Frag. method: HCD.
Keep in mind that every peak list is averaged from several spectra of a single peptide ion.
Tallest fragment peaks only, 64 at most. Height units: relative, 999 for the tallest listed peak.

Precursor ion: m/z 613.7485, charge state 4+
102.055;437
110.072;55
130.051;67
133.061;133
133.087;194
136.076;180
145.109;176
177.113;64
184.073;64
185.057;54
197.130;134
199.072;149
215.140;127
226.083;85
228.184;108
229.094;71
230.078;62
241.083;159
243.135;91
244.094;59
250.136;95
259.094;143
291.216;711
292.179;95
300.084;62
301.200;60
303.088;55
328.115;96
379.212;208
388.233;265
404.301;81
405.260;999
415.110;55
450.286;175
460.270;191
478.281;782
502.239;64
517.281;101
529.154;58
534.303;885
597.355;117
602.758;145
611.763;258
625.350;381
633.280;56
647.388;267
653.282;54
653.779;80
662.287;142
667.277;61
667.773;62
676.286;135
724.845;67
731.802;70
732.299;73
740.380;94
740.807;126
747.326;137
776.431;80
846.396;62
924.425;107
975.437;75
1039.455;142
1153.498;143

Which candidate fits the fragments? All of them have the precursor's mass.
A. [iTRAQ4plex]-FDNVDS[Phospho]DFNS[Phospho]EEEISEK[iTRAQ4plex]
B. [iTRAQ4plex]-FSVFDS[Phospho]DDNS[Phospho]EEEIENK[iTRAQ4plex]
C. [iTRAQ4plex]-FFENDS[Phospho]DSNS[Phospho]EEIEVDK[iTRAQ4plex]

Pick B, [iTRAQ4plex]-FSVFDS[Phospho]DDNS[Phospho]EEEIENK[iTRAQ4plex].

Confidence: confident
Peak assignments: 405.260 y2; 534.303 y3; 478.281 b3; 291.216 y1; 102.055 immonium E; 625.350 b4; 647.388 y4; 388.233 y2-NH3; 379.212 b2; 460.270 b3-H2O; 145.109 intact tag; 450.286 a3; 241.083 int. EE-H2O; 259.094 int. EE; 1153.498 b9-H3PO4; 1039.455 b8-H3PO4; 215.140 int. EI-CO; 597.355 a4; 924.425 b7-H3PO4; 517.281 y3-NH3; 292.179 b1; 740.380 b5; 243.135 int. EI; 226.083 int. EN-H2O; 776.431 y5; 230.078 int. DN; 244.094 int. EN